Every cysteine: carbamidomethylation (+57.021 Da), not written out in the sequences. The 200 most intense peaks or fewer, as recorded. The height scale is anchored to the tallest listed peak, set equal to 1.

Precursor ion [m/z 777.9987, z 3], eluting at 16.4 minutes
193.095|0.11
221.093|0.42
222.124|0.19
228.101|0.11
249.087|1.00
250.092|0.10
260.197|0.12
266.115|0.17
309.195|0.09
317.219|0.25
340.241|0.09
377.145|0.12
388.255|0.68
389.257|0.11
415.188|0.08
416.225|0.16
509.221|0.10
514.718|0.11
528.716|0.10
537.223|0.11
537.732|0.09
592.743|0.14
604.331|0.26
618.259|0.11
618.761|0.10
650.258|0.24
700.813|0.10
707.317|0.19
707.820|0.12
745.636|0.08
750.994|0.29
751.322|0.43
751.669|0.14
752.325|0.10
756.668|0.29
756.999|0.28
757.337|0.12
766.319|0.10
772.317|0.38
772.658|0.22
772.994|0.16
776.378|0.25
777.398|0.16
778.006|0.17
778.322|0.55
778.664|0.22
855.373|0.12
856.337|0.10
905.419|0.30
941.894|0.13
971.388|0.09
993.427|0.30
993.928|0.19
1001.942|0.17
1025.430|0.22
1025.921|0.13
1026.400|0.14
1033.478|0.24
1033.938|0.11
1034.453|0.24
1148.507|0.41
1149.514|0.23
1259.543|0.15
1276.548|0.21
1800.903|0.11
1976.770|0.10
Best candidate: KDQGGYTM(ox)HQDQEGDTDAGLK with a sodium ion in place of a proton (+21.982 Da); the site is not settled, probability 90%
Organism: Homo sapiens
Measured neutral mass: 2330.974 Da
Interpreted peaks:
b2-17 249.087
y4 388.255
int(GY) 221.093
y11 1148.507
b7 772.317
y9 905.419
precursor-64^3+ 756.668
precursor-64^3+ isotope 756.999
y6 604.331
y8 776.378
y3 317.219
y10 1033.478
b11^2+ 650.258
y11 isotope 1149.514
y19-17^2+ 1025.430
y13^2+ 707.317
b2 266.115
y19-64^2+ 1001.942
y12-17 1259.543
b10^2+ 592.743
precursor-64^3+ 2nd isotope 757.337
y2 260.197
b3-17 377.145
y13^2+ isotope 707.820
y4 isotope 389.257
int(GY-28) 193.095
y19^2+ 1033.938
b2-17 isotope 250.092
b9^2+ 528.716

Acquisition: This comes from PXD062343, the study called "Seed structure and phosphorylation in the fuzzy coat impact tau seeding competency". The sample originates from Homo sapiens. Conditions of this sample: treatment: SAPK4 (MAPK13) kinase. Enzymatic digestion was performed using trypsin. The instrument was Orbitrap Exploris 480, and the fragmentation method was HCD.